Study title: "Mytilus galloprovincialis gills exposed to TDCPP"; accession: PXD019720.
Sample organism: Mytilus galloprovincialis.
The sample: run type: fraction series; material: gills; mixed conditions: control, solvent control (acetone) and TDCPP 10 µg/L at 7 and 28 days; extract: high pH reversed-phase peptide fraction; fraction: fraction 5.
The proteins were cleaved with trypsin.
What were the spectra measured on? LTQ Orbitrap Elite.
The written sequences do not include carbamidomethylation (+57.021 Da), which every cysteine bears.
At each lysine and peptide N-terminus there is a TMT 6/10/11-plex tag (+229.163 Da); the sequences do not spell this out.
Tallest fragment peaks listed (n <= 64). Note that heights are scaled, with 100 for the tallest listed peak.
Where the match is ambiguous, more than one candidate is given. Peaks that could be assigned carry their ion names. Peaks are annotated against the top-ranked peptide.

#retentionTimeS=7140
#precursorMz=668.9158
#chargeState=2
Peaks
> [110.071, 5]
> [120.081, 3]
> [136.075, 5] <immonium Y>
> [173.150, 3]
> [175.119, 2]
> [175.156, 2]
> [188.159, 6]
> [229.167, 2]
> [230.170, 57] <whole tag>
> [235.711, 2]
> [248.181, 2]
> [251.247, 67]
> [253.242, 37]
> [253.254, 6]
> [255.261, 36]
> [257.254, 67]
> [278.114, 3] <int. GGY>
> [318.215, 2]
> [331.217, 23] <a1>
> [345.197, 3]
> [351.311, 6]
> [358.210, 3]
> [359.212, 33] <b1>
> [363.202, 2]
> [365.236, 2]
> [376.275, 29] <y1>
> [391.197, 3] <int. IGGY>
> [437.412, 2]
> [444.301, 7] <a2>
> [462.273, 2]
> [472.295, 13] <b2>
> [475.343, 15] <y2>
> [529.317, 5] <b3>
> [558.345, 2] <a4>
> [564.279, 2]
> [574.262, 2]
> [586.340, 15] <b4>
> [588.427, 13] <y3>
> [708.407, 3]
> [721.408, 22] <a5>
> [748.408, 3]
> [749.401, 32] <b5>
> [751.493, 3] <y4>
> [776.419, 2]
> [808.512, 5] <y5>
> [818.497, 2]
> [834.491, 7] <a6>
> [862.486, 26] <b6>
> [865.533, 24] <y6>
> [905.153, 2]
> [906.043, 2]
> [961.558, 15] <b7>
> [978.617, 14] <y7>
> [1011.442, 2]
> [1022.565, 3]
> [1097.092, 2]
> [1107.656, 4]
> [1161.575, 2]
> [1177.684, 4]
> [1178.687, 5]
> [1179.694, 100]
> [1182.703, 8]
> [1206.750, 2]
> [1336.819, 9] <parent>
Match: EIGGYIVK
Probability correct: 98%
Also possible: none found
PTMs: only the fixed ones
Elemental formula: C57[13C]8H107N11[15N]2O16
Calculated mass: 1335.8168 Da
Precursor error: +0.2 ppm
Matched intensity: 48%
Backbone bonds with an ion: 7 of 7
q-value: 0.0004
Precursor neutral mass: 1335.817 Da
Order taken from the database: none